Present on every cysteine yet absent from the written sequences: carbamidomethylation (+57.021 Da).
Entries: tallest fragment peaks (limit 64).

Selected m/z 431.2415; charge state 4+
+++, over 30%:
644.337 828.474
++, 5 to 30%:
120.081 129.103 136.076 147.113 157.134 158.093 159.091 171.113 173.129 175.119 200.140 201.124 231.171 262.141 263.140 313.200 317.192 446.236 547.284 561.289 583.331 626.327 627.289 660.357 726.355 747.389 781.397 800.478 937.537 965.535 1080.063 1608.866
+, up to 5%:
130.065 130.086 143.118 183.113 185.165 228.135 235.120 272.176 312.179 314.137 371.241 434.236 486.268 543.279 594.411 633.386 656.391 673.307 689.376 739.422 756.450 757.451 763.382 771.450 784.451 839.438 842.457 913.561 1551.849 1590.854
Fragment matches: 120.081 = Imm-F, 143.118 = a2, 158.093 = y1-NH3, 171.113 = b2, 175.119 = y1, 313.200 = internal GVR, 317.192 = y3, 446.236 = y4, 547.284 = y5, 626.327 = y6-H2O, 644.337 = y6, 763.382 = y7-H2O, 781.397 = y7, 1551.849 = y14, 1590.854 = y15-H2O, 1608.866 = y15
Best candidate: LGVRPVFTAHPTEAAR
Confidence in the match: 0.99
Modifications: none
Formula: C77H124N24O21
Calculated mass: 1720.9373 Da
Protein: Phosphoenolpyruvate carboxylase (ppc, A0ABY3Z4W4)
Protein's organism: Streptomyces rimosus
Residues whose order the peaks leave open: V3-A9

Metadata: The sample material stems from Streptomyces rimosus subsp. rimosus. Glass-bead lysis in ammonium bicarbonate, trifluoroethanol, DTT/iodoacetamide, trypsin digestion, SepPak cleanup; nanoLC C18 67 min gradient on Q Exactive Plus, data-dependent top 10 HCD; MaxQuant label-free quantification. Conditions of this sample: material: cells. Proteins were digested with trypsin. The peak lists were processed by MaxQuant, which moves fragments of known charge to their 1+ m/z.